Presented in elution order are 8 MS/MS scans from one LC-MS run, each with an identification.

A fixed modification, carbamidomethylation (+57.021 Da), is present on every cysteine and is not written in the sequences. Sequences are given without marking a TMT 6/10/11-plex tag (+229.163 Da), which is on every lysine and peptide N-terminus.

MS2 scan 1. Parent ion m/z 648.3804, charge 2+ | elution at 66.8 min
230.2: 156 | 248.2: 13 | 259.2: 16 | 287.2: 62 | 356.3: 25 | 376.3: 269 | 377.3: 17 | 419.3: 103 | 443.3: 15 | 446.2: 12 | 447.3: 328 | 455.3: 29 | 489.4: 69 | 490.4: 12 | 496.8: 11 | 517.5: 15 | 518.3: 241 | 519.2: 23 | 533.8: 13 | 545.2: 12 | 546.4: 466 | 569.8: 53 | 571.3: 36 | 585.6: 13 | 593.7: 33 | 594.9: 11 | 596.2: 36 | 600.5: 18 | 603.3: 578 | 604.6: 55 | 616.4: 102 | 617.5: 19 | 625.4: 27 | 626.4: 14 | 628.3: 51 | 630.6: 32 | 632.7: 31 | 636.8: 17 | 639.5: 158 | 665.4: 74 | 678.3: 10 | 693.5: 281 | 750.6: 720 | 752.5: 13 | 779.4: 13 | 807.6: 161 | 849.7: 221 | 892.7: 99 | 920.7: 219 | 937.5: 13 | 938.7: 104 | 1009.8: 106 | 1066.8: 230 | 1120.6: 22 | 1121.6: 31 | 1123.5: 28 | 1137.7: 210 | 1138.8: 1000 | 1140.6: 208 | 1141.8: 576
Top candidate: GCVFGGLK
Probability correct: 99%
Error: -0.8 ppm | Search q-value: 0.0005 | Protein: All-trans-retinol dehydrogenase [NAD(+)] ADH7 (ADH7, P40394) | Protein positions: 328-335
Peak identities: b1 287.2 | y1 376.3 | y1 13C 377.3 | a2 419.3 | b2 447.3 | y2 489.4 | y2 13C 490.4 | a3 518.3 | b3 or y3 546.4 | y4 603.3 | precursor-H2O^2+ 639.5 | a4 665.4 | b4 693.5 | y5 750.6 | b6 807.6 | y6 849.7 | b7 920.7 | y7 1009.8

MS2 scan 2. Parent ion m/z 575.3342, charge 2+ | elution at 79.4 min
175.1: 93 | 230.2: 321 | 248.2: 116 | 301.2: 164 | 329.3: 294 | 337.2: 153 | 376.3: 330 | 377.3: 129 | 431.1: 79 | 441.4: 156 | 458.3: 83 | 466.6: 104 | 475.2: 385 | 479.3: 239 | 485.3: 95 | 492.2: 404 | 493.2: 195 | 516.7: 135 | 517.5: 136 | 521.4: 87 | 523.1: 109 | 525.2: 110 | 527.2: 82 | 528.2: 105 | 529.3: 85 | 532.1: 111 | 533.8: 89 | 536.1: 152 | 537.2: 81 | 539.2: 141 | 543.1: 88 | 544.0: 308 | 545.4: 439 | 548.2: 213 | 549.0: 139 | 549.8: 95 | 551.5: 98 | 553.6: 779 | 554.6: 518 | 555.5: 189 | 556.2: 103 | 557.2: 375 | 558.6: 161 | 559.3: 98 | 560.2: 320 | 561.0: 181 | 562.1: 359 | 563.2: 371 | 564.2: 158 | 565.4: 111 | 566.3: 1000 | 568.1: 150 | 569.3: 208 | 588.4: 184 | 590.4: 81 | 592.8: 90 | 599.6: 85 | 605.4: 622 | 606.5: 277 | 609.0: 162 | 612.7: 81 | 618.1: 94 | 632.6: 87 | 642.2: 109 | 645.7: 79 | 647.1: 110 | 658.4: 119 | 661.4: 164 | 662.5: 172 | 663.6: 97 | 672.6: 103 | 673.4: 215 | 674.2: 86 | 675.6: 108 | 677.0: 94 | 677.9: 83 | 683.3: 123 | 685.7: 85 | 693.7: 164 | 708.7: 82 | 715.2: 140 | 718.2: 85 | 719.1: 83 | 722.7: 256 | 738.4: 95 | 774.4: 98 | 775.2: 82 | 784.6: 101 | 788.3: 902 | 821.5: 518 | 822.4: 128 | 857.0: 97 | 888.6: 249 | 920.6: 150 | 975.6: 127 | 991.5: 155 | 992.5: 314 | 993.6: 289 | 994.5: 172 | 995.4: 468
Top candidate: VYLPWSR
Probability correct: 90%
Error: -0.6 ppm | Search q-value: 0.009 | Protein: Complement factor H-related protein 4 (CFHR4, Q92496) | Protein positions: 229-235
Peak identities: y1 175.1 | a1 301.2 | b1 329.3 | y3-NH3 431.1 | b2 492.2 | y4-NH3 528.2 | y4 545.4 | precursor-H2O^2+ 566.3 | b3 605.4 | b3 13C 606.5 | y5 658.4 | y6 821.5 | y6 13C 822.4 | b5 888.6 | b6 975.6

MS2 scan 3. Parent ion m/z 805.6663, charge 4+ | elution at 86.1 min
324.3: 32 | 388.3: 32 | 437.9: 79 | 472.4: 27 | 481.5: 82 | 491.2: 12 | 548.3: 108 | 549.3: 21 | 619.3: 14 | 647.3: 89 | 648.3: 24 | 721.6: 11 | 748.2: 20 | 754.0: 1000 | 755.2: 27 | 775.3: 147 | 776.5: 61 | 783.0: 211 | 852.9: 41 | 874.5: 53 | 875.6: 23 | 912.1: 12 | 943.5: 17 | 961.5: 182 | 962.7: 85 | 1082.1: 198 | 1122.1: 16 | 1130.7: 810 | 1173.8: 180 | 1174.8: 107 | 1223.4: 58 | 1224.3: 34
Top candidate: GFGGVQVSPPNENVAIHNPFRPWWER
Probability correct: 90%
Error: -0.1 ppm | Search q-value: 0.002
Peak identities: b5^2+ 324.3 | b6^2+ 388.3 | b8^2+ 481.5 | b3 491.2 | b4 548.3 | b4 13C 549.3 | b5 647.3 | b5 13C 648.3 | y18^3+ 754.0 | b6 775.3 | b6 13C 776.5 | y19^3+ 783.0 | b7 874.5 | b7 13C 875.6 | b8 961.5 | b8 13C 962.7 | y19^2+ 1173.8 | y20^2+ 1223.4

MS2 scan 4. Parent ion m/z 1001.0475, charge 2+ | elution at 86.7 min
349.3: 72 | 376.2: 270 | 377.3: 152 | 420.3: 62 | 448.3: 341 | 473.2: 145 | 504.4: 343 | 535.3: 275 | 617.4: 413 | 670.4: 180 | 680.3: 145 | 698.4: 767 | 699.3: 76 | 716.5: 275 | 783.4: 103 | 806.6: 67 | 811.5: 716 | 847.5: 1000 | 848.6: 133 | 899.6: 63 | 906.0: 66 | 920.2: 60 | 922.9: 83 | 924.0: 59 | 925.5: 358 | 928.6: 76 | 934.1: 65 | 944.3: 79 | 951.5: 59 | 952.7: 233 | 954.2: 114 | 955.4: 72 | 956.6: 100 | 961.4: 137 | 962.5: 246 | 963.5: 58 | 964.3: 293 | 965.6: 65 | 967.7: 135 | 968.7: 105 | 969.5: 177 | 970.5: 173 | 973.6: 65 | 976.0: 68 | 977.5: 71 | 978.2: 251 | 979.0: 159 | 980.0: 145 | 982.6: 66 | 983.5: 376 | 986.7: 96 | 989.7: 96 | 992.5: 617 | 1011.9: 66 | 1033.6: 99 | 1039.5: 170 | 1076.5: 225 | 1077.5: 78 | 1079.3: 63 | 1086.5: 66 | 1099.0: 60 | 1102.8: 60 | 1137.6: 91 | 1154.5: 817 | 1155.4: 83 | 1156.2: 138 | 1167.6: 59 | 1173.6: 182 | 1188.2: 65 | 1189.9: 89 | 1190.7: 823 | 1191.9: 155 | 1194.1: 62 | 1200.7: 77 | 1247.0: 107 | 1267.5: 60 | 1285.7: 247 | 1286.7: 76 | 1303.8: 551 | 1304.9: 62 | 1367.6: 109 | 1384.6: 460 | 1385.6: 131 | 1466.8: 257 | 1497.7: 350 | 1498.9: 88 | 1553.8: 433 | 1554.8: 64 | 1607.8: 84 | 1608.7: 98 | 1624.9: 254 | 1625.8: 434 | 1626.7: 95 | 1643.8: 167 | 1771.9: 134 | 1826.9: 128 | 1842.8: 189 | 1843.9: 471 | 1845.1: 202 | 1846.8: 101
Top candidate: FASYINNDMVLQK
Probability correct: 99%
Error: -0.1 ppm | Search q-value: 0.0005 | Protein: Sialate O-acetylesterase (SIAE, Q9HAT2) | Protein positions: 28-40
Peak identities: a1 349.3 | y1 376.2 | b1 377.3 | a2 420.3 | b2 448.3 | y2 504.4 | b3 535.3 | y3 617.4 | a4 670.4 | b4-H2O 680.3 | b4 or y4-H2O 698.4 | y4 716.5 | a5 783.4 | b5 811.5 | y5 847.5 | y5 13C 848.6 | b6 925.5 | y6 962.5 | y6 13C 963.5 | precursor-H2O^2+ 992.5 | b7 1039.5 | y7 1076.5 | y7 13C 1077.5 | b8-NH3 1137.6 | b8 1154.5 | b8 13C 1155.4 | y8-NH3 1173.6 | y8 1190.7 | y8 13C 1191.9 | b9-H2O 1267.5 | b9 1285.7 | y9 1303.8 | y9 13C 1304.9 | b10-NH3 1367.6 | b10 1384.6 | b10 13C 1385.6 | y10 1466.8 | b11 1497.7 | b11 13C 1498.9 | y11 1553.8 | y11 13C 1554.8 | b12-H2O 1607.8 | b12-NH3 1608.7 | y12 1624.9 | b12 1625.8 | b12 13C 1626.7

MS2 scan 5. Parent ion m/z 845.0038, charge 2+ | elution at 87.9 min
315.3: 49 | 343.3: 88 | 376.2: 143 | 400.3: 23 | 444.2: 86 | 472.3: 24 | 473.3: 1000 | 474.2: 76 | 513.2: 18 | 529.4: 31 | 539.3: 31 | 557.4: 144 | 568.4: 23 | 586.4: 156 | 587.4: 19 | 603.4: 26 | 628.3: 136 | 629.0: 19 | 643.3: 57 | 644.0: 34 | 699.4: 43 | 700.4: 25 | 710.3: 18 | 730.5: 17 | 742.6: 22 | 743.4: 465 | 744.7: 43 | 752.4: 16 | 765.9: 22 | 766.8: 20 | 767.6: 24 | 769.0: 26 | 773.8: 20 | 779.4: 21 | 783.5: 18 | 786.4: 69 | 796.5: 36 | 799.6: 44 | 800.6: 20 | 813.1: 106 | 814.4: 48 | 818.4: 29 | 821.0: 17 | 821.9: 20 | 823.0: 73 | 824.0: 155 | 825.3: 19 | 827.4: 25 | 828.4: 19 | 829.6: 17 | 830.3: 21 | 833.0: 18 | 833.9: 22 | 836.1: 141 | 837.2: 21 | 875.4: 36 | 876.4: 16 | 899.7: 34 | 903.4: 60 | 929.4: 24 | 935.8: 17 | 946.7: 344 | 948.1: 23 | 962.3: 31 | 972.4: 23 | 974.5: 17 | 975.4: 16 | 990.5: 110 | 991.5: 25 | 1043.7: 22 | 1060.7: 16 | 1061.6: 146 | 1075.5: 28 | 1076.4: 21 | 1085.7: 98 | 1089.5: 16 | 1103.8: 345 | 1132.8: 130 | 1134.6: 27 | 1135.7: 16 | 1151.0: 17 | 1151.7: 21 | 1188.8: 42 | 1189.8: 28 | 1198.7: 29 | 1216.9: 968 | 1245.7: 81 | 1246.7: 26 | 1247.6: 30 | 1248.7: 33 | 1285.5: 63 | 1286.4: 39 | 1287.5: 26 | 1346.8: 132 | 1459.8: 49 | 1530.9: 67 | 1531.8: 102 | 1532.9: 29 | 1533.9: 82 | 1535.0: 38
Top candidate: LTLADCSLLPK
Probability correct: 99%
Error: -1.1 ppm | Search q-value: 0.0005
Peak identities: a1 315.3 | b1 343.3 | y1 376.2 | b2 444.2 | y2 473.3 | y2 13C 474.2 | a3 529.4 | b3-H2O 539.3 | b3 557.4 | y3-H2O 568.4 | y3 586.4 | y3 13C 587.4 | b4 628.3 | y4 699.4 | y4 13C 700.4 | b5 743.4 | y5 786.4 | precursor-H2O^2+ 836.1 | a6 875.4 | b6 903.4 | y6 946.7 | b7-H2O 972.4 | b7 990.5 | b7 13C 991.5 | y7 1061.6 | b8-H2O 1085.7 | b8 1103.8 | y8 1132.8 | b9-H2O 1198.7 | y9 1245.7 | y9 13C 1246.7 | y10 1346.8

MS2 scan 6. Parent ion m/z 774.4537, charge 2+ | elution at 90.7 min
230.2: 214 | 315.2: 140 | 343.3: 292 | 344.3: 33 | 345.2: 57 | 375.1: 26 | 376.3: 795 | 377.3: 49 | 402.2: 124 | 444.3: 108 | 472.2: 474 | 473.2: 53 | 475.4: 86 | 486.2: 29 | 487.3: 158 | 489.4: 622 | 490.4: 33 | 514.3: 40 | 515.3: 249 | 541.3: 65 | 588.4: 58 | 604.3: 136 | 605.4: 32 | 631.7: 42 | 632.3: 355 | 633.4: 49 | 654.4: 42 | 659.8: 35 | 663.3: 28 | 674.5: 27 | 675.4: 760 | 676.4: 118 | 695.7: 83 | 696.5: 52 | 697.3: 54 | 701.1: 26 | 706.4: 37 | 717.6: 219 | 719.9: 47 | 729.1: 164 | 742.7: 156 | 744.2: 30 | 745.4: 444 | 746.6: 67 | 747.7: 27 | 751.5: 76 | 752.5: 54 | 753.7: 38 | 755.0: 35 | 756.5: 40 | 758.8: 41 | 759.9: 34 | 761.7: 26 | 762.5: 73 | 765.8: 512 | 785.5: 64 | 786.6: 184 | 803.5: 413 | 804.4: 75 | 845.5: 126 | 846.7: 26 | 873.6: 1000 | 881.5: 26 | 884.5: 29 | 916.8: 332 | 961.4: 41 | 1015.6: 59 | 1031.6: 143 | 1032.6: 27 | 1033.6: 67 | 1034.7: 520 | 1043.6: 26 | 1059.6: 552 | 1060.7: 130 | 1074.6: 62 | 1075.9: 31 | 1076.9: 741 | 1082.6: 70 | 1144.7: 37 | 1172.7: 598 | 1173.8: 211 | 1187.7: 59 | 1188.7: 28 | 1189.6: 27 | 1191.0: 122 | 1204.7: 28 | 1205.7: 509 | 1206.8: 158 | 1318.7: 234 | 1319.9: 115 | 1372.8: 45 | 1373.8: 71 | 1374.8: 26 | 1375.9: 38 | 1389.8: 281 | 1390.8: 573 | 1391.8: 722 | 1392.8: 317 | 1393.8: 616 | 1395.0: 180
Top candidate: LECLQWLK
Probability correct: 99%
Error: -1.2 ppm | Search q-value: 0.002 | Protein: Mucin-4 (MUC4, Q99102) | Protein positions: 4559-4566
Peak identities: a1 315.2 | b1 343.3 | y1 376.3 | y1 13C 377.3 | y4^2+ 402.2 | a2 444.3 | b2 472.2 | b2 13C 473.2 | y2 489.4 | y2 13C 490.4 | a3 604.3 | b3 632.3 | b3 13C 633.4 | y3 675.4 | y3 13C 676.4 | b4 745.4 | b4 13C 746.6 | precursor-H2O^2+ 765.8 | y4-H2O 785.5 | y4 803.5 | y4 13C 804.4 | a5 845.5 | b5 873.6 | y5 916.8 | a6 1031.6 | b6 1059.6 | b6 13C 1060.7 | a7 1144.7 | b7 1172.7 | b7 13C 1173.8 | y7-H2O 1187.7 | y7 1205.7 | y7 13C 1206.8

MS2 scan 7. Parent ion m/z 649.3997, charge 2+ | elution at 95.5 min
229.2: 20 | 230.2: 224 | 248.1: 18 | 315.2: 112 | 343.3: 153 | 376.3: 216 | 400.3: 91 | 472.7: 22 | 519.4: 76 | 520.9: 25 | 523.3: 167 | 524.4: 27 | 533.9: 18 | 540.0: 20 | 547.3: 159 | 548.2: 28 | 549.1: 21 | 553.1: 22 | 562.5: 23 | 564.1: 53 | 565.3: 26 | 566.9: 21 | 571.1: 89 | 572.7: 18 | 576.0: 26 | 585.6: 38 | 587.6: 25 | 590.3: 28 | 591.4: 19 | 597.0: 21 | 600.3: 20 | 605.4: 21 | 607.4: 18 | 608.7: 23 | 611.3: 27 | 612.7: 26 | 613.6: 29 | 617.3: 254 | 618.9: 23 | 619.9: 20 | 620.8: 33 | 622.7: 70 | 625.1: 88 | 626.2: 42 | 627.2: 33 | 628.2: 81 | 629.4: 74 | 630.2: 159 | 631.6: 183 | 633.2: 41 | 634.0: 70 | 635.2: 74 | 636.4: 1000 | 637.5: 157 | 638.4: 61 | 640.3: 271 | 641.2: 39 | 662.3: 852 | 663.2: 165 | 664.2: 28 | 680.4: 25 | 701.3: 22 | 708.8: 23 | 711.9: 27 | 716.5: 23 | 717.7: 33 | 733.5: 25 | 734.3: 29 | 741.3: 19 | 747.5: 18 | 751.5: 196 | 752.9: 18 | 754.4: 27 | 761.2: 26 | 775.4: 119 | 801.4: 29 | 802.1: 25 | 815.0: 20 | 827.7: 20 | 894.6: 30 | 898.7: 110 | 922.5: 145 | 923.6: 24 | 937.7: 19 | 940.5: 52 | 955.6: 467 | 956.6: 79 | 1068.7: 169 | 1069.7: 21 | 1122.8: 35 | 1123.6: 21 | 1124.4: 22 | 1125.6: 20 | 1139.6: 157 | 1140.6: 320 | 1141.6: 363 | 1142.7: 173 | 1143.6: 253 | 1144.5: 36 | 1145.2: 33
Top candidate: LGFDLFK
Probability correct: 99%
Error: +0.1 ppm | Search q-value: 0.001 | Protein: Serpin B13 (SERPINB13, Q9UIV8) | Protein positions: 11-17
Peak identities: a1 315.2 | b1 343.3 | y1 376.3 | b2 400.3 | a3 519.4 | y2 523.3 | y2 13C 524.4 | b3 547.3 | b3 13C 548.2 | y3 636.4 | y3 13C 637.5 | precursor-H2O^2+ 640.3 | b4 662.3 | b4 13C 663.2 | y4-H2O 733.5 | y4 751.5 | b5 775.4 | y5 898.7 | b6 922.5 | b6 13C 923.6 | y6 955.6 | y6 13C 956.6

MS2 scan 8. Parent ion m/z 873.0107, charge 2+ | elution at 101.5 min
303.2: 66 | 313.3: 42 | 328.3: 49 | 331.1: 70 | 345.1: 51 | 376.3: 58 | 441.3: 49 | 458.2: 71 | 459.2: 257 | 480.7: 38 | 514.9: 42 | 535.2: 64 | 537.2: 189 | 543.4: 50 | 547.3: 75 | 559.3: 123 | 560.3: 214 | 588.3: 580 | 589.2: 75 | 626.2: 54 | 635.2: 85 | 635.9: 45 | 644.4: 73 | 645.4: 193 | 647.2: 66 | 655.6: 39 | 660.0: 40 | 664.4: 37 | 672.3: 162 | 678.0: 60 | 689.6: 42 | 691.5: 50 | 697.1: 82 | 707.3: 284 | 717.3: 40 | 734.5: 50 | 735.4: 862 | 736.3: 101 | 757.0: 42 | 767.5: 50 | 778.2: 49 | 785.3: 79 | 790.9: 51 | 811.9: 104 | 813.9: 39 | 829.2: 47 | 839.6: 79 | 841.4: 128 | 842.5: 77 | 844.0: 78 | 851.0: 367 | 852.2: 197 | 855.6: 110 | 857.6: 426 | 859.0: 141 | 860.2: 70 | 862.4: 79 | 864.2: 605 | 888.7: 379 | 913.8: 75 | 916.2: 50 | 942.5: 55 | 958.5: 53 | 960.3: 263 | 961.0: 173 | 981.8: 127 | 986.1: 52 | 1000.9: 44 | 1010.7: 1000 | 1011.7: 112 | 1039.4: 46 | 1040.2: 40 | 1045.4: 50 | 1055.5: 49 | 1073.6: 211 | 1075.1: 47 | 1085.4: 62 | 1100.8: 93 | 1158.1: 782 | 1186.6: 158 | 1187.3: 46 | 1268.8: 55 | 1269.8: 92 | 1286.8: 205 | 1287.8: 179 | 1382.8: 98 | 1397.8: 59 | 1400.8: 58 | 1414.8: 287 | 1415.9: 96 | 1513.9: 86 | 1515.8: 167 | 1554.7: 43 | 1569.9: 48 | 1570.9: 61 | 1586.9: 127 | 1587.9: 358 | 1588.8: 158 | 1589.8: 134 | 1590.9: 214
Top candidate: TQEFPQILTLIGR
Probability correct: 99%
Error: -1.0 ppm | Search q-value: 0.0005 | Protein: Endoplasmic reticulum aminopeptidase 1 (ERAP1, Q9NZ08) | Protein positions: 829-841
Peak identities: a1 303.2 | b1 331.1 | y3 345.1 | y4 458.2 | b2 459.2 | y5 559.3 | a3 560.3 | b3 588.3 | b3 13C 589.2 | b4-H2O 717.3 | b4 735.4 | b4 13C 736.3 | y7-H2O 767.5 | precursor-H2O^2+ 864.2 | b6-H2O 942.5 | y9 1010.7 | y9 13C 1011.7 | b7 1073.6 | b8 1186.6 | y11-H2O 1268.8 | b9-H2O or y11-NH3 1269.8 | y11 1286.8 | b10-H2O 1382.8 | y12-NH3 1397.8 | b10 1400.8 | y12 1414.8 | y12 13C 1415.9 | b11 1513.9 | b12 1570.9

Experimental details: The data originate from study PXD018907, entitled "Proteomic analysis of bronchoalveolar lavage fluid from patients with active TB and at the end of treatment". Species of origin: Homo sapiens. BALF supernatant filtered, concentrated, albumin/IgG depleted, acetone precipitated, FASP trypsin digestion, TMT 10-plex labelling, pooled, C18 StageTip high-pH fractionation (10 fractions); nanoLC C18, Orbitrap Fusion Lumos, positive DDA SPS-MS3. Sample details: material: bronchoalveolar lavage fluid supernatant; mixed groups: active TB pretreatment and end of treatment in one TMT set; extract: albumin and IgG depleted, C18 StageTip fractionated peptides; fraction: fraction 8. enzyme=trypsin. Data were collected with CID fragmentation on Orbitrap Fusion Lumos. Fragment m/z values are accurate only to about 0.5.